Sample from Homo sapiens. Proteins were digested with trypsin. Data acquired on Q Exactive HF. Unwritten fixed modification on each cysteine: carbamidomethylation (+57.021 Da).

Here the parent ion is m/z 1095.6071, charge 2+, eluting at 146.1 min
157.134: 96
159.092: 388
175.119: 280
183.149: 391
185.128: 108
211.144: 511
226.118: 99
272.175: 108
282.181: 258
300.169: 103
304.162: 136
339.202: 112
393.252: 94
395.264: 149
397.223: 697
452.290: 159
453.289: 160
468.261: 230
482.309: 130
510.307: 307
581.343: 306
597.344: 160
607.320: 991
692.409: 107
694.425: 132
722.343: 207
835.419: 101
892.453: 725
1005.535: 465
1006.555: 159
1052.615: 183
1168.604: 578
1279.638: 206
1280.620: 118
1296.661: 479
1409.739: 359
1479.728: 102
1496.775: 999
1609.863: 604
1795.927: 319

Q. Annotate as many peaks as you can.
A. y1 at 175.12, y2 at 304.16, y5 at 607.32, y6 at 722.34, y7 at 835.42, y8 at 892.45, y9 at 1005.54, y10 at 1168.60, y11 at 1296.66, y12 at 1409.74, y13 at 1496.78, y14 at 1609.86, y15 at 1795.93, b2 at 185.13, b3 at 282.18, b4 at 395.26, b5 at 581.34, b6 at 694.43, y11-NH3 at 1279.64, y13-NH3 at 1479.73, a2 at 157.13, int. LP-CO at 183.15, int. LP at 211.14, int. LW-CO at 272.18, int. LW at 300.17, int. PLW at 397.22, int. LPLW at 510.31, imm. W at 159.09

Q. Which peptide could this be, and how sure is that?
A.
1. ALPLWLSLQYLGLDGFVER (prob. 0.99)

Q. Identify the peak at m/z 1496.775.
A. The ion at m/z 1496.775 is y13, corresponding to the last 13 residues (SLQYLGLDGFVER), charge 1+.

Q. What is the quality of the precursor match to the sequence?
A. The calculated m/z comes out at 1095.6015, for an error of +5.1 ppm.

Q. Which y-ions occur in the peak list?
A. y1, y2, y5, y6, y7, y8, y9, y10, y11, y12, y13, y14 and y15.

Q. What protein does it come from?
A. Pyridoxal-dependent decarboxylase domain-containing protein 1 (PDXDC1, Q6P996), residues 338 to 356; the same sequence is also encoded elsewhere (other genes: 1).